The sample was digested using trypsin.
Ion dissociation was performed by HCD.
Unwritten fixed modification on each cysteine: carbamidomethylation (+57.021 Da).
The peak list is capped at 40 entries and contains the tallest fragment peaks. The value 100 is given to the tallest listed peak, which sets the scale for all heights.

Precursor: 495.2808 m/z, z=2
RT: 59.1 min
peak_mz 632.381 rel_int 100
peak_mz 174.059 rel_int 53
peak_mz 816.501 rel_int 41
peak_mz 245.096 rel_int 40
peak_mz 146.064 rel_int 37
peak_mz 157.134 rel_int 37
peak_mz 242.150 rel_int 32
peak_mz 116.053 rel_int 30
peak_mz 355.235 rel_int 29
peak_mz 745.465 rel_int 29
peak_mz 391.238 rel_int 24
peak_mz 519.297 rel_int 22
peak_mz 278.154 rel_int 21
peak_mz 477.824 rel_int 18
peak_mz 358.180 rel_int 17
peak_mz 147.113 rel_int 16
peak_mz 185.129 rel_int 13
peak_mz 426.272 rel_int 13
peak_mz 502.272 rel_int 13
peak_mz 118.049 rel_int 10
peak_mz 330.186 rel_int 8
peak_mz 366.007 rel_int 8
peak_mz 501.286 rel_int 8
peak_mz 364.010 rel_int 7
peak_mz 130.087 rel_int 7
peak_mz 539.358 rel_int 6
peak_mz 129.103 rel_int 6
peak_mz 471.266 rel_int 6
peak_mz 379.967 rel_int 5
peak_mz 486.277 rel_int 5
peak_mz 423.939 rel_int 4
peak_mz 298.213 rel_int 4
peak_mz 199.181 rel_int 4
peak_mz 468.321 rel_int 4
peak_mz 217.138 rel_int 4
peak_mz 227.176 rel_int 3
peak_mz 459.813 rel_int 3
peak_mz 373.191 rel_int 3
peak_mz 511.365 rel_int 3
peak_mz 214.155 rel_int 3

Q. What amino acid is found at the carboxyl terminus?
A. Lysine, symbol K.

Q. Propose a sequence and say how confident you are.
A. [Acetyl]-MAILQIMK
Est. probability: 99%

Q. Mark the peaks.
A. {"y1": 147.113, "y2": 278.154, "y3": 391.238, "y4": 519.297, "y5": 632.381, "y6": 745.465, "y7": 816.501, "b1": 174.059, "b2": 245.096, "b3": 358.180, "b4": 471.266, "y1-H2O": 129.103, "y1-NH3": 130.087, "y4-H2O": 501.286, "y4-NH3": 502.272, "a1": 146.064, "a3": 330.186, "prec-H2O++": 486.277, "int. AI-CO": 157.134, "int. AI": 185.129, "int. IL-CO": 199.181, "int. LQ-CO": 214.155, "int. IL": 227.176, "int. LQ": 242.150, "int. AIL": 298.213, "int. ILQ": 355.235, "int. QIM": 373.191, "int. AILQ": 426.272, "int. ILQI": 468.321}

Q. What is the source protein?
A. Transcription intermediary factor 1-beta (TRIM28, Q13263), residues 297 to 304.

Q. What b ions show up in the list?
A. b1, b2, b3 and b4.

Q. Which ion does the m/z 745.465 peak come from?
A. The ion y6 accounts for m/z 745.465: the last 6 residues (ILQIMK), charge 1+.

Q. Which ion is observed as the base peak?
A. Ion: y5. m/z: 632.381. Corresponds to the last 5 residues (LQIMK), charge 1+.